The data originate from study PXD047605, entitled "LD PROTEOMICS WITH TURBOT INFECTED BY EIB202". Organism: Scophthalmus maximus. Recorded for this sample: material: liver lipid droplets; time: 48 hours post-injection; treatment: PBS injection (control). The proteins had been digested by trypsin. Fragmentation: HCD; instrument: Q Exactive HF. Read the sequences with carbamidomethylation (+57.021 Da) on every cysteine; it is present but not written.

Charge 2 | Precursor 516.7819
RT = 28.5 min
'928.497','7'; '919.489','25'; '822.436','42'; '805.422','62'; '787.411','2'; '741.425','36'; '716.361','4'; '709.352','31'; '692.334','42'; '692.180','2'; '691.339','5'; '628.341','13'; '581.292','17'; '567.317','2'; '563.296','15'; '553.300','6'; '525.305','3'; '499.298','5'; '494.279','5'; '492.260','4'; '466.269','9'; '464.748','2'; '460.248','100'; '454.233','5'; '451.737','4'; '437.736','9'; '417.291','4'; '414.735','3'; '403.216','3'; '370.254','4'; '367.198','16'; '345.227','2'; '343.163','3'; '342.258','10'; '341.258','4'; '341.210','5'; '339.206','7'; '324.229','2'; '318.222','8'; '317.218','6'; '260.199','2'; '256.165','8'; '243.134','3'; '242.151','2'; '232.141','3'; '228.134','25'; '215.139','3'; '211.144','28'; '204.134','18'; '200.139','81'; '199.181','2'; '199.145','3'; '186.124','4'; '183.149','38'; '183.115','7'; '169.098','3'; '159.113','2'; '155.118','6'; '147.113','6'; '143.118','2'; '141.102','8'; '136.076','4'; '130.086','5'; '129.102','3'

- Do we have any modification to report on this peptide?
  Modified: yes (oxidation on M6).

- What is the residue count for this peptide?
  Its length is 9 residues.

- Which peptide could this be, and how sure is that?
  NILEAM[Oxidation]IGR
Confidence in the match: 0.98

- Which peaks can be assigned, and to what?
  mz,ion
200.139,a2
805.422,y7
692.334,y6
741.425,y7-CH4SO
228.134,b2
563.296,y5
628.341,y6-CH4SO
499.298,y5-CH4SO
492.260,y4
232.141,y2
403.216,y7++
787.411,y7-H2O
345.227,y3

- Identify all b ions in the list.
  b2.

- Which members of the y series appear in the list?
  y2, y3, y4, y5, y6 and y7.

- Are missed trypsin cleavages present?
  Zero.

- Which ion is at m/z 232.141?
  Ion: y2. m/z: 232.141. Corresponds to the last 2 residues (GR), charge 1+.